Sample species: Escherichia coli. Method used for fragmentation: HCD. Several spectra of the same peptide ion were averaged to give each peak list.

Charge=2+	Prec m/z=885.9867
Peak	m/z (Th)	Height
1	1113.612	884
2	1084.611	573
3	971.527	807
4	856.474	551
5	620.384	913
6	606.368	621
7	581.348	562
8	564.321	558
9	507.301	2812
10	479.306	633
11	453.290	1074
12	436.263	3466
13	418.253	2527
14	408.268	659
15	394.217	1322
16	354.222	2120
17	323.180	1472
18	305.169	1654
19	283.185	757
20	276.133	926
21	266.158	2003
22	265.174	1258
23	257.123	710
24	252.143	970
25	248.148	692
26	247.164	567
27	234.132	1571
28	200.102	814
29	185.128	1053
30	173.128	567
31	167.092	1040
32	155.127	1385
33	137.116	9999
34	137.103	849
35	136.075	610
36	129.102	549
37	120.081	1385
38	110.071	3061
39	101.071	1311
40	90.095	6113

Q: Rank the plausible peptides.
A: IAIVNM[+15.9949]GSLFQQVAQK[+8.0142]
Reliability: 99%

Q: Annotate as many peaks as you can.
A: 101.071 imm Q, 120.081 imm F, 137.116 y1-H2O, 155.127 y1, 185.128 b2, 265.174 y2-H2O, 266.158 y2-NH3, 283.185 y2, 354.222 y3, 436.263 y4-NH3, 453.290 y4, 564.321 y5-NH3, 581.348 y5, 856.474 y7, 1113.612 y10

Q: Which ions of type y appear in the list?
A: y1, y2, y3, y4, y5, y7 and y10.

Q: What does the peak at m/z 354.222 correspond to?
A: m/z 354.222: y3, the last 3 residues (AQK), charge 1+.